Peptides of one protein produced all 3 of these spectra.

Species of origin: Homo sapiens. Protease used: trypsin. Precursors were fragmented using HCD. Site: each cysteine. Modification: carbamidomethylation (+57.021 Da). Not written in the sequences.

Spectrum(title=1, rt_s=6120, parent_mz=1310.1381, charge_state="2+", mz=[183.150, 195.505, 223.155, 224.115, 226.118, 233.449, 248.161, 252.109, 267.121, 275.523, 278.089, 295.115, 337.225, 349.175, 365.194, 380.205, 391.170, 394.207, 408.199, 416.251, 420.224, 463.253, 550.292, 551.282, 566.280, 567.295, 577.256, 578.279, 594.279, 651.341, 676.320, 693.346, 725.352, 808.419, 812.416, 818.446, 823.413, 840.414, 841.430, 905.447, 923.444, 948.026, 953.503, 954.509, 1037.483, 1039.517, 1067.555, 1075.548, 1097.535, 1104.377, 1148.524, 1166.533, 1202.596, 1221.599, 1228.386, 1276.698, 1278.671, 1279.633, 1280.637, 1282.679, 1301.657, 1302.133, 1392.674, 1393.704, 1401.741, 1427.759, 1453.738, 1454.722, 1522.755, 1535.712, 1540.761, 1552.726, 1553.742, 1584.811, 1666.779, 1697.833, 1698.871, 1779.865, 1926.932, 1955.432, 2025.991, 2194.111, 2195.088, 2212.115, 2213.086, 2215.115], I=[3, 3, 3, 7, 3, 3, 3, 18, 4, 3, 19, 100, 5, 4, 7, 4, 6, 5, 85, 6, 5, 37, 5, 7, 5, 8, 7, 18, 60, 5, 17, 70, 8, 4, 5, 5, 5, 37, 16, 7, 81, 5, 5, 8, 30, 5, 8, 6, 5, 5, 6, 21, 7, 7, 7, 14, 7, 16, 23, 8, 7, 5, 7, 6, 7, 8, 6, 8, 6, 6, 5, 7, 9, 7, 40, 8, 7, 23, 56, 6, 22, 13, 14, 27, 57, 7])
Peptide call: (+43.01)-NHIWVFINCLIENPTFDSQTK
How sure: high, 99%
Identified fragments: b2 at 295.12, b3 at 408.20, y8 at 923.44, b5 at 693.35, b4 at 594.28, y16 at 1926.93, y14 at 1666.78, b6 at 840.41, y4 at 463.25, y9 at 1037.48, y18 at 2212.12, y15 at 1779.87, y11 13C at 1280.64, y17 at 2025.99, y10 at 1166.53, b2-NH3 at 278.09, y5 at 578.28, b5-NH3 at 676.32, y11 at 1279.63, y18-NH3 at 2195.09, y13 13C at 1553.74, b8 at 1067.56, y6 at 725.35, y8-H2O at 905.45, b4-NH3 at 577.26, y13 at 1552.73, b3-NH3 at 391.17, b11 at 1453.74, y10-H2O at 1148.52, y13-NH3 at 1535.71, b7 at 953.50, y18-H2O(2+) at 1097.54, a2 at 267.12, a3 at 380.21, y2 at 248.16

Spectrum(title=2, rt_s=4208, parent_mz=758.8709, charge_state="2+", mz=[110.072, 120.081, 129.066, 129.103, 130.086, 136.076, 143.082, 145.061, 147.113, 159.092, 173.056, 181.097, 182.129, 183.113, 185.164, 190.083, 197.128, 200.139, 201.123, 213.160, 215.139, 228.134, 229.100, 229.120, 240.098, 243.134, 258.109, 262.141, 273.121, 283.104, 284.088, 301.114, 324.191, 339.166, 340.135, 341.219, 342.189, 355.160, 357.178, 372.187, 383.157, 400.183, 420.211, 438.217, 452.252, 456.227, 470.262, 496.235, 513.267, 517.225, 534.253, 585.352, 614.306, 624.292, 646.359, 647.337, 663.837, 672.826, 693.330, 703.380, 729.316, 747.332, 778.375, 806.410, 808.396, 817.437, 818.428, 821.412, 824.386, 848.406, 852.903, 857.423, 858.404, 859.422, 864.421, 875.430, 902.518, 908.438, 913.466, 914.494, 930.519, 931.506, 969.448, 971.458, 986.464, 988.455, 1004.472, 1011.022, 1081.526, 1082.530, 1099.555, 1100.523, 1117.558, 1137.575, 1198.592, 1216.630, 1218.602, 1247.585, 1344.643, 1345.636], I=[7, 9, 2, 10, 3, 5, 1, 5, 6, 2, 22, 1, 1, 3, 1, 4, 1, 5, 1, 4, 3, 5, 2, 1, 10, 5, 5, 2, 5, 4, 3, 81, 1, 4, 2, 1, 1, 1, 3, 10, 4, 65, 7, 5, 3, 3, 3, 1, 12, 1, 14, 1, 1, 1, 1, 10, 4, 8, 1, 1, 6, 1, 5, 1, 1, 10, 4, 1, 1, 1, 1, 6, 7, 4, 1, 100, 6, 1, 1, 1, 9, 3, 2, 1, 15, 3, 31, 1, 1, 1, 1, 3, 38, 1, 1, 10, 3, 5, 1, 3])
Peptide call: (+43.01)-EQVLEPMLNGTDK
How sure: high, 99%
Identified fragments: y8 at 875.43, b2 at 301.11, b3 at 400.18, y10 at 1117.56, y9 at 1004.47, b1 at 173.06, y9-H2O at 986.46, y5 at 534.25, b4 at 513.27, y6 at 647.34, a3 at 372.19, y1-H2O at 129.10, y11 at 1216.63, y8-NH3 at 858.40, y4 at 420.21, y8-H2O at 857.42, y1 at 147.11, int(QV-CO) at 200.14, a1 at 145.06, int(LE) at 243.13, y7 at 778.38, y8(2+) at 438.22, int(QV) at 228.13, a2 at 273.12, int(VL) at 213.16, y12-H2O(2+) at 663.84, b3-NH3 at 383.16, b2-H2O at 283.10, y10-NH3 at 1100.52, b2-NH3 at 284.09, int(PMLN) at 456.23, int(QVLE) at 470.26, y1-NH3 at 130.09, int(LE-CO) at 215.14, y2 at 262.14, int(PM) at 229.10, int(VL-CO) at 185.16, y10-H2O at 1099.56, y5-NH3 at 517.23, int(QVL) at 341.22

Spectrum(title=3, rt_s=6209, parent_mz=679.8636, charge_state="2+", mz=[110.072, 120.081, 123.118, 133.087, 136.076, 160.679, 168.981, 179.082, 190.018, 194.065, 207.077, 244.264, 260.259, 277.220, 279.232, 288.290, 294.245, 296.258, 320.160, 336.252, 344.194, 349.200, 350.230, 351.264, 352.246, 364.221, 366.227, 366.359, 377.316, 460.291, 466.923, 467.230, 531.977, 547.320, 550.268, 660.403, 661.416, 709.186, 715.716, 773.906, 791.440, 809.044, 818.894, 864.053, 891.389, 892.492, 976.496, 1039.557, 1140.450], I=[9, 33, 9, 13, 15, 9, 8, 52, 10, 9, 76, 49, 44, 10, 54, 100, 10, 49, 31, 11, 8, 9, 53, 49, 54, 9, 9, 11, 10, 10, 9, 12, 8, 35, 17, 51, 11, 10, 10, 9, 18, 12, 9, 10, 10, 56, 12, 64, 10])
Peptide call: (+43.01)-YIFTMLSTLAR
How sure: high, 99%
Identified fragments: b1 at 207.08, y9 at 1039.56, y8 at 892.49, a1 at 179.08, y6 at 660.40, y5 at 547.32, imm F at 120.08, b2 at 320.16, y7 at 791.44, b4-H2O at 550.27, imm Y at 136.08, b3 at 467.23, y4 at 460.29

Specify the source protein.
DNA topoisomerase 2-beta (TOP2B, Q02880).